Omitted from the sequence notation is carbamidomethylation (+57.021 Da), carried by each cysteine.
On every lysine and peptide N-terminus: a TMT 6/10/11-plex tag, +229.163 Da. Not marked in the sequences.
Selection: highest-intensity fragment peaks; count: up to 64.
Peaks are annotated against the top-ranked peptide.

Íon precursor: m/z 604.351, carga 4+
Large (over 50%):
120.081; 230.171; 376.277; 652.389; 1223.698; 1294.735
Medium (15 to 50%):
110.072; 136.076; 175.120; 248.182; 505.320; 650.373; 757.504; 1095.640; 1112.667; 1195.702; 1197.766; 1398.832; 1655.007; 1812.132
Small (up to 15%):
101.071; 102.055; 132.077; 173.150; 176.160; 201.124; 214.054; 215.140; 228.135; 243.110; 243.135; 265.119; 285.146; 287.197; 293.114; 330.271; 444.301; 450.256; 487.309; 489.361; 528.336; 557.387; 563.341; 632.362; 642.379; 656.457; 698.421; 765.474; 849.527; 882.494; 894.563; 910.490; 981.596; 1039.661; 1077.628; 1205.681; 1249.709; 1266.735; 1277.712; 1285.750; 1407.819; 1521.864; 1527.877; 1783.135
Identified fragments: tag ion at 230.171, y1+ at 376.277, immonium F at 120.081, b9+ at 1223.698, b10+ at 1294.735, y3+ at 652.389, y2+ at 505.320, immonium H at 110.072, b8+ at 1095.640, a9+ at 1195.702, b5+ at 757.504, b3+ at 557.387, immonium Q at 101.071, b8-H2O+ at 1077.628, b2+ at 444.301, b7+ at 981.596, b11+ at 1407.819, b4+ at 656.457, b10-NH3+ at 1277.712, a10+ at 1266.735, b6+ at 894.563, b12+ at 1521.864, b9-H2O+ at 1205.681, y2-H2O+ at 487.309, immonium E at 102.055, y4+ at 765.474, NQ internal at 243.110, LN internal at 228.135, VT internal at 201.124
Putative peptide: TLIVTHSNQALNQLFEK
ID confidence: high, 99%
Alternative assignments: none close
PTMs: only the fixed ones
Molecular formula: C103[13C]8H182N26[15N]2O31
Theoretical neutral mass: 2413.3735 Da
Explained intensity: 66%
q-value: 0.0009
Protein: RNA helicase aquarius (AQR, O60306)
Species: Homo sapiens
Measured neutral mass: 2413.375 Da
Stretches of unproven order: T1-L2

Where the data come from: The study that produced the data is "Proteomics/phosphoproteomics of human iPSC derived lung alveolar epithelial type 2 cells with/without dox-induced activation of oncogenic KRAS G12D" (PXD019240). The sample comes from Homo sapiens. Conditions of this sample: strain: iPSC line with NKX2-1 GFP and SFTPC tdTomato reporters; material: iPSC-derived alveolar epithelial type 2 cells; genotype: doxycycline-inducible KRAS G12D in AAVS1; extract: whole proteome; tmt mix: doxycycline vs vehicle. Enzyme used for proteolysis: trypsin. The measurements were made on Q Exactive HF-X. Charge deconvolution was applied to those fragments whose charge was readable.